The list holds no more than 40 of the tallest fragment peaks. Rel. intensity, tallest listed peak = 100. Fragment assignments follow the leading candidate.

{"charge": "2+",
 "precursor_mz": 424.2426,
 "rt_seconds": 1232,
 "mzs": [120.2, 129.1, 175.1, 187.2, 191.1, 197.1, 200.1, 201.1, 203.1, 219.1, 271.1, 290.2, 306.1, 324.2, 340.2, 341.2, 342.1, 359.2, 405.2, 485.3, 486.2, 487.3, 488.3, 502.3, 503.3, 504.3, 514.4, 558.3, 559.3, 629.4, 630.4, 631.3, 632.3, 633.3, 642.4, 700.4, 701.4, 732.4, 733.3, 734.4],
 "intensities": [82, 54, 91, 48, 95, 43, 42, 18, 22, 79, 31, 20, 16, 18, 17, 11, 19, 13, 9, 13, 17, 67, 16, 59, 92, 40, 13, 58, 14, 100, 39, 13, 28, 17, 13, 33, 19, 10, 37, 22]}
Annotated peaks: 558.3 [y5], 629.4 [y6], 700.4 [y7], 219.1 [b2], 290.2 [b3], 701.4 [b7], 129.1 [y1-H2O], 191.1 [a2], 359.2 [a4], 559.3 [y5 iso1], 630.4 [y6 iso1]
Best match: FAAPTRGK (99%)
Modifications: none | Elemental formula: C38H62N12O10 | Share of listed intensity explained: 36% | Backbone bonds with an ion: 4 of 7 | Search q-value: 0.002 | Source protein: RING finger protein 150 (RNF150, Q9ULK6) | Taxon: Homo sapiens | Neutral mass: 846.471 Da | Stretches of unproven order: P4-G7

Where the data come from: Sample: Homo sapiens. GFP-Trap pull-down from transfected HEK cell lysates, on-bead trypsin/LysC digestion, C18 StageTip desalting; nanoLC C18 50 cm, 100 min gradient, Orbitrap Fusion with HCD and ion-trap MS/MS; Sequest HT/Proteome Discoverer search results (.msf). Recorded for this sample: strain: HEK; material: cell lysate; extract: GFP-Trap immunoprecipitation, on-bead trypsin/LysC digest; time: 2 days after transfection. Proteolysis: trypsin. Recorded with HCD fragmentation (instrument: Orbitrap Fusion). The fragment scans are low resolution (about ±0.5 m/z).